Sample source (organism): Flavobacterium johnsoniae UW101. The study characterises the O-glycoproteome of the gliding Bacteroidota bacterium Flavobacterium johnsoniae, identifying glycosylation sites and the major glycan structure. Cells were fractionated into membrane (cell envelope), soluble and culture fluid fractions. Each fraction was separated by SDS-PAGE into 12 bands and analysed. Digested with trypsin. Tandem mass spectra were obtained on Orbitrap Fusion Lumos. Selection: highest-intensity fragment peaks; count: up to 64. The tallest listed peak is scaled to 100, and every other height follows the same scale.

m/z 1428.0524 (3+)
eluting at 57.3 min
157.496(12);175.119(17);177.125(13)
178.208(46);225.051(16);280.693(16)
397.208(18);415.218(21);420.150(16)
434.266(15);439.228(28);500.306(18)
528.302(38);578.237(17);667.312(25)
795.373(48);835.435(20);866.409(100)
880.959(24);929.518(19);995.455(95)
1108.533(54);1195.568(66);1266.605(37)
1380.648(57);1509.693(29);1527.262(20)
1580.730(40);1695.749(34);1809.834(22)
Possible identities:
* LATEILSNTKNNYLQGLASLTDLLDAENASLEAQNNYTR - 90%
Calculated mass: 4281.1401 Da
Explained intensity: 76%
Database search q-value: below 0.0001
Protein's organism: Flavobacterium johnsoniae
Stretches of unproven order: L1-E4, L6-G16, L17-L24, Y37-T38
Matched peaks:
157.496(12) ?;175.119(17) y1;177.125(13) ?
178.208(46) ?;225.051(16) ?;280.693(16) ?
397.208(18) b4-H2O;415.218(21) b4;420.150(16) ?
434.266(15) ?;439.228(28) y3;500.306(18) a5
528.302(38) b5;578.237(17) ?;667.312(25) y5
795.373(48) y6;835.435(20) ?;866.409(100) y7
880.959(24) b16^2;929.518(19) ?;995.455(95) y8
1108.533(54) y9;1195.568(66) y10;1266.605(37) y11
1380.648(57) y12;1509.693(29) y13;1527.262(20) ?
1580.730(40) y14;1695.749(34) y15;1809.834(22) ?